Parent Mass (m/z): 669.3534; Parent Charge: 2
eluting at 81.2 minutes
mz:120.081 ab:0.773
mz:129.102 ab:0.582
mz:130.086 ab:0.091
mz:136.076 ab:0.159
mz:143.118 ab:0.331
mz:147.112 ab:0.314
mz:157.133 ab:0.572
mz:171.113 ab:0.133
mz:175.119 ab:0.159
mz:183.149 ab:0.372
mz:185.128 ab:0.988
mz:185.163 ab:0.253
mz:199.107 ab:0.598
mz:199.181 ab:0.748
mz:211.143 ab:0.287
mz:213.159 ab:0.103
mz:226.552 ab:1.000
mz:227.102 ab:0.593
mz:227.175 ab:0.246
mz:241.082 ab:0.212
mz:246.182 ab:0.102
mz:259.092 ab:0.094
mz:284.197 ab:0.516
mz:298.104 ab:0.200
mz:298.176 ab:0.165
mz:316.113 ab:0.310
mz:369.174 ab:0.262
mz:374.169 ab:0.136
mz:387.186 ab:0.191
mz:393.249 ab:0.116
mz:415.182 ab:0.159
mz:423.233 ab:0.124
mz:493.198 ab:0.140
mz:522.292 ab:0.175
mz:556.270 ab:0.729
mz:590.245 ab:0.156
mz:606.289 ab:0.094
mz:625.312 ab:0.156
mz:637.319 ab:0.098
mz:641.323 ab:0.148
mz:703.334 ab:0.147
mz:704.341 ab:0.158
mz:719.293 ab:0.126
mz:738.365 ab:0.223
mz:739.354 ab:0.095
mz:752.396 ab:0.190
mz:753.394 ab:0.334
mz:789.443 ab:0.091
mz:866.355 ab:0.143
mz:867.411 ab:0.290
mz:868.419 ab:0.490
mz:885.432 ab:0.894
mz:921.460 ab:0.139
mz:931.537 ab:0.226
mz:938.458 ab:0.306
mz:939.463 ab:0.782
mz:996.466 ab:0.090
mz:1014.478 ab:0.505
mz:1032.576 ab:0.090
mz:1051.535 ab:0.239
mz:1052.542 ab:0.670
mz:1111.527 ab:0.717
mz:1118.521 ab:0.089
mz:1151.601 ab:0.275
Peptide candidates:
1. ILPEFTDEFVK (prob. 99%)
Calculated monoisotopic mass: 1336.6915 Da
Matched intensity: 34%
Backbone bonds with an ion: 9 of 10
Protein match: Trigger factor (Ferpe_1386, H9UD67)
Species: Fervidobacterium pennivorans
Measured neutral mass: 1336.692 Da
Residues the ladder does not order: none
Peak assignments:
m/z 885.432: y7
m/z 120.081: imm. F
m/z 199.181: a2
m/z 556.270: y9^2
m/z 1111.527: y9
m/z 129.102: y1-H2O
m/z 1014.478: y8
m/z 147.112: y1
m/z 227.175: b2
m/z 738.365: y6
m/z 522.292: y4
m/z 590.245: int. PEFTD
m/z 374.169: int. PEF
m/z 393.249: y3
m/z 246.182: y2
m/z 637.319: y5
m/z 130.086: y1-NH3
m/z 996.466: y8-H2O
Likely also present: ALVLADSLEFTR (2+, m/z 667.87): y1 175.119, b2 185.128, b3 284.197, y3 423.233, y6 752.396, y8 938.458, y9 1051.535

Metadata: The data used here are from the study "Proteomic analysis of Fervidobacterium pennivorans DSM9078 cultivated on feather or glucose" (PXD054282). The sample was obtained from Fervidobacterium pennivorans DSM 9078. Recorded for this sample: strain: DSM 9078; genome: CP003260. Proteolysis: trypsin. Measured on Orbitrap Exploris 480.